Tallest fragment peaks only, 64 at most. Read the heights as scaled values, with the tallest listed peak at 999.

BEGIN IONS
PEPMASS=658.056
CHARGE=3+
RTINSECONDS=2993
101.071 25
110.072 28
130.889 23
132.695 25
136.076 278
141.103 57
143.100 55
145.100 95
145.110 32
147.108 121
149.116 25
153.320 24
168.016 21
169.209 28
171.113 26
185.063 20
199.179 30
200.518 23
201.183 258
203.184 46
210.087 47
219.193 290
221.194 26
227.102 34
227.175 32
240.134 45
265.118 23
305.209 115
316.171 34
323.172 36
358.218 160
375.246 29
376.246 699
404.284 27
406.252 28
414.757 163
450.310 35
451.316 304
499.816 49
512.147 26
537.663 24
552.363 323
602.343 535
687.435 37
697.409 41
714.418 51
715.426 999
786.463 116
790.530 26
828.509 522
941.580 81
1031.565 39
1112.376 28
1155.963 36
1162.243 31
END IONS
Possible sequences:
1. (+304.21)-APELLLGSTAYTK(+304.21) - confident
PTMs: an iTRAQ 8-plex tag on the N-terminus and an iTRAQ 8-plex tag on K13; Matched intensity: 67%; Neutral mass: 1971.146 Da; Order taken from the database: P2-E3, G7-T9
Assigned peaks: {"451.316": "y1", "552.363": "y2", "358.218": "y3^2", "786.463": "y4", "1031.565": "y7", "376.246": "b1", "602.343": "b3", "715.426": "b4", "828.509": "b5", "687.435": "a4", "171.113": "internal LG", "199.179": "internal LL-CO", "227.102": "internal PE", "227.175": "internal LL", "265.118": "internal YT", "136.076": "immonium Y", "305.209": "intact tag"}

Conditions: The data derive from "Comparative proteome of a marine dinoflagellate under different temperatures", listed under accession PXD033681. Species of origin: Prorocentrum donghaiense. Sample conditions: material: cells; medium: K medium in filtered seawater (30 psu); itraq mix: 19, 22, 25 and 28 °C, two biological replicates each. Proteins were proteolysed with trypsin. Fragmentation by HCD; spectra measured on Q Exactive.